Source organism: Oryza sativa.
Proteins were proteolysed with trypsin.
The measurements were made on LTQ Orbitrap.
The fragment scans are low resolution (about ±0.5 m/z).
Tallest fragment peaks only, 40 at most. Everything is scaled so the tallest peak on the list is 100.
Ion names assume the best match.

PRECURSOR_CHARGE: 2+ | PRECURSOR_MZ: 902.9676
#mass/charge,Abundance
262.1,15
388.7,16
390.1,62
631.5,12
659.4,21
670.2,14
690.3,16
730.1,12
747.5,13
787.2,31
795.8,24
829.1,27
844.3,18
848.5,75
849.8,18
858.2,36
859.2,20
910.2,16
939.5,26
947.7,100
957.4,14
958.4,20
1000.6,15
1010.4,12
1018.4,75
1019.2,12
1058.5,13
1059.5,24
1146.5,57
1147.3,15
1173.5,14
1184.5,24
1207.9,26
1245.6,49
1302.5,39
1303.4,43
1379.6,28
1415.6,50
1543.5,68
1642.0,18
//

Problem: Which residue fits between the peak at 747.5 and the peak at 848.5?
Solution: Observed 101.0, residue mass 101.0, matched to threonine (T).

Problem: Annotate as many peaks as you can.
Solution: 262.1 y2 +DK | 390.1 y4 +GA | 747.5 y7 +DEI | 848.5 y8 +T | 947.7 y9 +V | 1018.4 y10 +A | 1146.5 y11 +Q | 1245.6 y12 +V | 659.4 b6 | 787.2 b7 +Q | 858.2 b8 +A | 957.4 b9 +V | 1058.5 b10 +T | 1173.5 b11 +D | 1302.5 b12 +E | 1415.6 b13 +I | 1543.5 b15 +GA | 939.5 b9-H2O | 859.2 b8 M+1 | 1019.2 y10 M+1

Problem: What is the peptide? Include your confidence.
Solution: FALEVVQAVTDEIGADK
Assignment confidence: near certain, 99%

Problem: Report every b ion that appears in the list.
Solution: b6, b7, b8, b9, b10, b11, b12, b13 and b15.

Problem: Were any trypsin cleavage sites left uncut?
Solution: No site was missed.